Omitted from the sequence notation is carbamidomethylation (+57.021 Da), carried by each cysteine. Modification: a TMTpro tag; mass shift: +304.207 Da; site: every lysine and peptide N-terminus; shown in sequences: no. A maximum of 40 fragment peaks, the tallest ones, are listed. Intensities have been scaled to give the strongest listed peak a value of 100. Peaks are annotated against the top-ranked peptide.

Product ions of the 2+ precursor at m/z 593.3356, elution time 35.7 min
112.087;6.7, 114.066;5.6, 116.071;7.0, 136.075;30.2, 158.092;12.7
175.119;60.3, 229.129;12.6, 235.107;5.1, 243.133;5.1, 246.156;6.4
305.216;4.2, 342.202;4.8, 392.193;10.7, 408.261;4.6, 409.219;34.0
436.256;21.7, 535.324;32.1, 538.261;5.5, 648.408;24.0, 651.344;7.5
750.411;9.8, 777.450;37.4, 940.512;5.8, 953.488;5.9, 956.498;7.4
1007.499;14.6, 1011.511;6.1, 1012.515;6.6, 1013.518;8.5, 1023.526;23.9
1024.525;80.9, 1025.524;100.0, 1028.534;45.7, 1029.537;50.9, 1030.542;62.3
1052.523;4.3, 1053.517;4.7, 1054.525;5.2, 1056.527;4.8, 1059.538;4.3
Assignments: 175.119: y1, 246.156: y2, 409.219: y3, 538.261: y4, 651.344: y5, 750.411: y6, 436.256: b1, 535.324: b2, 648.408: b3, 777.450: b4, 940.512: b5, 158.092: y1-NH3, 229.129: y2-NH3, 392.193: y3-NH3, 408.261: a1, 342.202: int. VIE, 112.087: imm. R-NH3, 136.075: imm. Y, 305.216: tag ion
Best match: MVIEYAR
ID confidence: 99%
PTMs: only the fixed ones; Precursor mass error: +1.5 ppm; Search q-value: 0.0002; Taxon: Homo sapiens; Observed mass: 1184.657 Da; Residues the ladder does not order: none

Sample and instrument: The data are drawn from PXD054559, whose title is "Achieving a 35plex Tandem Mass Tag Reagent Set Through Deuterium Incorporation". Sample: Homo sapiens. Sample details: material: cells. The peptides come from proteins digested with trypsin. Fragmentation | HCD.